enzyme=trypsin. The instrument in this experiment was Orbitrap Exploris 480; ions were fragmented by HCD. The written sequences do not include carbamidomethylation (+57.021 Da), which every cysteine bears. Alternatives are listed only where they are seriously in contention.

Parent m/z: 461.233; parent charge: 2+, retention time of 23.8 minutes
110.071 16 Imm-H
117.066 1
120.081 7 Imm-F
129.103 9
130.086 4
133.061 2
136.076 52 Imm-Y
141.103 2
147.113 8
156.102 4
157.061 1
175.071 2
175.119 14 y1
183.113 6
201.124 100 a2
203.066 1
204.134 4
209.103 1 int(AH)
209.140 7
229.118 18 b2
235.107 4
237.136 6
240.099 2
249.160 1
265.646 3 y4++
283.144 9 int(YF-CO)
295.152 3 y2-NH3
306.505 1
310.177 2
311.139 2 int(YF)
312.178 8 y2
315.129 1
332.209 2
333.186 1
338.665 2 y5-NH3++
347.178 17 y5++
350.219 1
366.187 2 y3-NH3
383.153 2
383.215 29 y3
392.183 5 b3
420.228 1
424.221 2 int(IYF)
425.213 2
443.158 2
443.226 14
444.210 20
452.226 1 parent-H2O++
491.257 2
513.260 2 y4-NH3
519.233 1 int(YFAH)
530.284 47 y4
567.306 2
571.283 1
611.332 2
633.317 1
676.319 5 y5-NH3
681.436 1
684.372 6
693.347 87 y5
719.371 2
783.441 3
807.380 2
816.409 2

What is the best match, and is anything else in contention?
DIYFAHR (0.98)

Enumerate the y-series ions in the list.
y1, y2, y3, y4 and y5.

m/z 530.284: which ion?
The peak at m/z 530.284 belongs to y4, i.e. the last 4 residues (FAHR), charge 1+.

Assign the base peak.
The annotation at m/z 201.124 is a2, which stands for the first 2 residues (DI), charge 1+, minus CO.

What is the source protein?
Sphingomyelin phosphodiesterase 2 (Smpd2, O70572), residues 146 to 152.